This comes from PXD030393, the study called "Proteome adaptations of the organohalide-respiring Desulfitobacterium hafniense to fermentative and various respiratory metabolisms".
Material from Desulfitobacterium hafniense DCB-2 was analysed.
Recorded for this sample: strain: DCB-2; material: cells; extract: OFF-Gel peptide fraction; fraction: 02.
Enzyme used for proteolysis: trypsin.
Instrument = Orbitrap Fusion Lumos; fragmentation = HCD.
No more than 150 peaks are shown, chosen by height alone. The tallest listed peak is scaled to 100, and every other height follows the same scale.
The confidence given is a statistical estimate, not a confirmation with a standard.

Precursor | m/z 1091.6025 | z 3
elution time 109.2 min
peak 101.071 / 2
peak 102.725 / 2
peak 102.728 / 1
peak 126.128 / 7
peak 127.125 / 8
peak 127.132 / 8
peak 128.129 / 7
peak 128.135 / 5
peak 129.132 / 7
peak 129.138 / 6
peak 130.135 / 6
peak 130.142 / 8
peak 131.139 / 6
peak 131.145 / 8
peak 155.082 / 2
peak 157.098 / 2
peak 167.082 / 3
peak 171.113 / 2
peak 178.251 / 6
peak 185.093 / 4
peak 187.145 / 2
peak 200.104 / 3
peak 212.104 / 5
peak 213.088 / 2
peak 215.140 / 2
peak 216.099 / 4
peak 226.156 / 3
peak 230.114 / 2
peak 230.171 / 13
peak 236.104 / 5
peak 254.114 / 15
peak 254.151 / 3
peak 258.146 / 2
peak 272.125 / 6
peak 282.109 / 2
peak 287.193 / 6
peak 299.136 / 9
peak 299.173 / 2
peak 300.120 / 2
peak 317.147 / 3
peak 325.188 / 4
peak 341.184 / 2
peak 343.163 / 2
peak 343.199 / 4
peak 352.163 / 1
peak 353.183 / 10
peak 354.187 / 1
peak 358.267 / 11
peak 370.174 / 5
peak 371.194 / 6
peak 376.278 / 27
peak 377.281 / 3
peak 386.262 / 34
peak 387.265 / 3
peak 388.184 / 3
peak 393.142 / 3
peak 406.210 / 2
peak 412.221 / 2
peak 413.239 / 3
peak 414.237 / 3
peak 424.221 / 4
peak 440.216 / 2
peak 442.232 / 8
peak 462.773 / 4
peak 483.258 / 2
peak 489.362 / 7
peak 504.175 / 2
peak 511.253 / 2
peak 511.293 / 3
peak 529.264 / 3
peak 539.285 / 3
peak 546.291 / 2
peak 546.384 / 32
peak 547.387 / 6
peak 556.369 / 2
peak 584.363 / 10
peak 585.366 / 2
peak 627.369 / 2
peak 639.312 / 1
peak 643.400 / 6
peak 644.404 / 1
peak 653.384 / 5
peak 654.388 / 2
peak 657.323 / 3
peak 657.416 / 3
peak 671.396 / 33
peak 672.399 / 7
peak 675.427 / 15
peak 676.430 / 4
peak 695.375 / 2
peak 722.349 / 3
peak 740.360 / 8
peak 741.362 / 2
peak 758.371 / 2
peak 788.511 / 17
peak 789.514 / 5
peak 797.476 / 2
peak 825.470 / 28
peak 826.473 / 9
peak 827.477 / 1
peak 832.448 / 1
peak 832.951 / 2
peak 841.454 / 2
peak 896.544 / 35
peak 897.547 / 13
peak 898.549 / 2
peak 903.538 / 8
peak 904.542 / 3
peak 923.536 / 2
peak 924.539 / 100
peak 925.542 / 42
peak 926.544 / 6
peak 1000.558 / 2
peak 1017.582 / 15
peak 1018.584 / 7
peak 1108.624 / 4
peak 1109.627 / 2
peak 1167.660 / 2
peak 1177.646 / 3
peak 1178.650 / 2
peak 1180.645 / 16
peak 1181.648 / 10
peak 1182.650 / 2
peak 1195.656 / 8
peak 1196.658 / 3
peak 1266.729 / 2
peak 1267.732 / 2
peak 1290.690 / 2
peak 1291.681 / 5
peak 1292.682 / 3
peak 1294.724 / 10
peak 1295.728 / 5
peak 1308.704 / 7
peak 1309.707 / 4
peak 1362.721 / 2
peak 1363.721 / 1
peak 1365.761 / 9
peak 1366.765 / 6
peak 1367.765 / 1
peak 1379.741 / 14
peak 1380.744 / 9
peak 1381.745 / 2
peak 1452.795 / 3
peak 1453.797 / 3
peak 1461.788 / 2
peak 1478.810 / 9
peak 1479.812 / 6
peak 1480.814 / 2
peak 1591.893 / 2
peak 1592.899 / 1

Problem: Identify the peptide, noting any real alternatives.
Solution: [+229.1629]-GVPTSPGVPSSVASQTIVAQYNDLEGLK[+229.1629] (firm, 99%)

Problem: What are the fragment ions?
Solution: imm. Q at 101.071, reporter ion at 126.128, reporter ion at 127.125, reporter ion at 127.132, reporter ion at 128.129, reporter ion at 128.135, reporter ion at 129.132, reporter ion at 129.138, reporter ion at 130.135, reporter ion at 130.142, reporter ion at 131.139, reporter ion at 131.145, PG internal at 155.082, GV internal at 157.098, SP-18 internal at 167.082, VA internal at 171.113, SP internal at 185.093, TI-28 internal at 187.145, AQ internal at 200.104, QT-18 internal at 212.104, TI internal at 215.140, SQ internal at 216.099, QT internal at 230.114, cleaved tag at 230.171, PSS-18 internal at 254.114, PGV internal at 254.151, SVA internal at 258.146, PSS internal at 272.125, b1 at 287.193, SQT-18 internal at 299.136, VAQ internal at 299.173, SQT internal at 317.147, QTI-18 internal at 325.188, SPGV internal at 341.184, NDL internal at 343.163, QTI internal at 343.199, a2 at 358.267, VPSS internal at 371.194, y1 at 376.278, y1 13C at 377.281, b2 at 386.262, b2 13C at 387.265, ASQT internal at 388.184, YND internal at 393.142, LEGL internal at 413.239, PTSPG internal at 440.216, PSSVA internal at 442.232, y2 at 489.362, PSSVAS internal at 529.264, PTSPGV internal at 539.285, y3 at 546.384, y3 13C at 547.387, a4 at 556.369, b4 at 584.363, b4 13C at 585.366, a5 at 643.400, a5 13C at 644.404, b5-18 at 653.384, b5-18 13C at 654.388, y4-18 at 657.416, b5 at 671.396, b5 13C at 672.399, y4 at 675.427, y4 13C at 676.430, y5 at 788.511, y5 13C at 789.514, a7 at 797.476, b7 at 825.470, b7 13C at 826.473, b7 13C2 at 827.477, a8 at 896.544, a8 13C at 897.547, a8 13C2 at 898.549, y6 at 903.538, y6 13C at 904.542, b8 at 924.539, b8 13C at 925.542, b8 13C2 at 926.544, y7-17 at 1000.558, y7 at 1017.582, y7 13C at 1018.584, b10 at 1108.624, b10 13C at 1109.627, a11 at 1167.660, b11-18 at 1177.646, b11-18 13C at 1178.650, y8 at 1180.645, y8 13C at 1181.648, y8 13C2 at 1182.650, b11 at 1195.656, b11 13C at 1196.658, a12 at 1266.729, a12 13C at 1267.732, y9-18 at 1290.690, y9-17 at 1291.681, y9-17 13C at 1292.682, b12 at 1294.724, b12 13C at 1295.728, y9 at 1308.704, y9 13C at 1309.707, y10-17 at 1362.721, y10-17 13C at 1363.721, b13 at 1365.761, b13 13C at 1366.765, b13 13C2 at 1367.765, y10 at 1379.741, y10 13C at 1380.744, y10 13C2 at 1381.745, b14 at 1452.795, b14 13C at 1453.797, y11-17 at 1461.788, y11 at 1478.810, y11 13C at 1479.812, y11 13C2 at 1480.814, y12 at 1591.893, y12 13C at 1592.899

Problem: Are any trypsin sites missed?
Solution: Zero.

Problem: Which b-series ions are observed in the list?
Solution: b1, b2, b4, b5, b7, b8, b10, b11, b12, b13 and b14.